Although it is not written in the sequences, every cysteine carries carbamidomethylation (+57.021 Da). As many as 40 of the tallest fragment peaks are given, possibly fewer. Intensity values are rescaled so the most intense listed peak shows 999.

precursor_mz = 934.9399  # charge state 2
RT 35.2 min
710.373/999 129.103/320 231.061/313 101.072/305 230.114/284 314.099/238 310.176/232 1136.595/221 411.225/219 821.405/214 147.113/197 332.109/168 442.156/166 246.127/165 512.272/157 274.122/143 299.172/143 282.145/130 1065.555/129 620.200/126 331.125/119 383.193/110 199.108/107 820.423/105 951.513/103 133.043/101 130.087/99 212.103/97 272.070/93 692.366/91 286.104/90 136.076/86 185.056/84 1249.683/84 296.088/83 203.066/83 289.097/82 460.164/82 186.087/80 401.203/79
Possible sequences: {"DDTQCLANLQPTTTYK": "99%"}
Modified residues: only the fixed ones
Formula: C78H125N21O30S
Calculated monoisotopic mass: 1867.8622 Da
Error: +1.6 ppm
Cleavages seen: 12 of 15
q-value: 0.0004
Stretches of unproven order: L9-Q10, P11-T12
Ion assignments:
  101.072 imm. Q
  129.103 y1-H2O
  130.087 y1-NH3
  133.043 imm. C(cam)
  136.076 imm. Y
  147.113 y1
  186.087 internal-AN
  199.108 internal-PT
  203.066 a2
  212.103 internal-TQ-H2O
  230.114 internal-TQ
  231.061 b2
  246.127 internal-CL-CO
  274.122 internal-CL
  289.097 internal-QC
  299.172 internal-LAN
  310.176 y2
  314.099 b3-H2O
  332.109 b3
  401.203 internal-PTTT
  411.225 y3
  442.156 b4-H2O
  460.164 b4
  512.272 y4
  620.200 b5
  692.366 y6-H2O
  710.373 y6
  820.423 y7-H2O
  821.405 y7-NH3
  951.513 y8
  1065.555 y9
  1136.595 y10
  1249.683 y11

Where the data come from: Taxon: Equus caballus. Sample details: material: synovial fluid; extract: native (no depletion). Protease used: trypsin. For these measurements the instrument was Q Exactive.